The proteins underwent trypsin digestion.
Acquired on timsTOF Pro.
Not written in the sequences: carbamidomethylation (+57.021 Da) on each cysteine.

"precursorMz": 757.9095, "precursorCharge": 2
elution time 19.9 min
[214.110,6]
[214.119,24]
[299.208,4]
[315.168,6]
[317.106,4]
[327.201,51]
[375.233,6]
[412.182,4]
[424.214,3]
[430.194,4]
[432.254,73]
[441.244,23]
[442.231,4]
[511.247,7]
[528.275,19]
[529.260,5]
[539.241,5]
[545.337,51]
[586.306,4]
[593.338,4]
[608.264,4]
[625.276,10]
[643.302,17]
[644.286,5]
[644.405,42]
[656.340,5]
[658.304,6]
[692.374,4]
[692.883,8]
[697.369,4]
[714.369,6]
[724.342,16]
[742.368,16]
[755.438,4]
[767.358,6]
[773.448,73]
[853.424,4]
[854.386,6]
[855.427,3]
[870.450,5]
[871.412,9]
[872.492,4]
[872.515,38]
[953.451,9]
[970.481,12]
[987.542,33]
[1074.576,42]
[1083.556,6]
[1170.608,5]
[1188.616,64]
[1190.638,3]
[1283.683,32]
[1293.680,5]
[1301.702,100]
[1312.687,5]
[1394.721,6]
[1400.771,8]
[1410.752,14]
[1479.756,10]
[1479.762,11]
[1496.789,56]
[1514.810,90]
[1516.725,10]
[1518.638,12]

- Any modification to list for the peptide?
  No.

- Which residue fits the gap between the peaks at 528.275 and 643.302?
  The gap amounts to 115.027; the matching residue is aspartate (D) at residue mass 115.027.

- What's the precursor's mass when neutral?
  With 1.00728 as the proton mass, (m/z − 1.00728) × 2 = 1513.804 Da.

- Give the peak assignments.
  b2 (214.12), a3 (299.21), internal-NSD (317.11), b3 (327.20), y3 (375.23), b4-17 (424.21), internal-LNSD (430.19), y4 (432.25), b4 (441.24), b5-17 (511.25), b5 (528.28), y5 (545.34), b6 (643.30), y6 (644.41), y13-17^2 (692.37), b7 (742.37), y7-18 (755.44), y7 (773.45), b8-17 (854.39), b8 (871.41), y8 (872.52), b9-17 (953.45), b9 (970.48), y9 (987.54), y10 (1074.58), b10 (1083.56), y11-18 (1170.61), y11 (1188.62), y12-18 (1283.68), y12 (1301.70), y13 (1400.77), parent (1514.81)

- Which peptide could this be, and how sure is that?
  * NVLNSDVEVIGSLR (firm, 99%)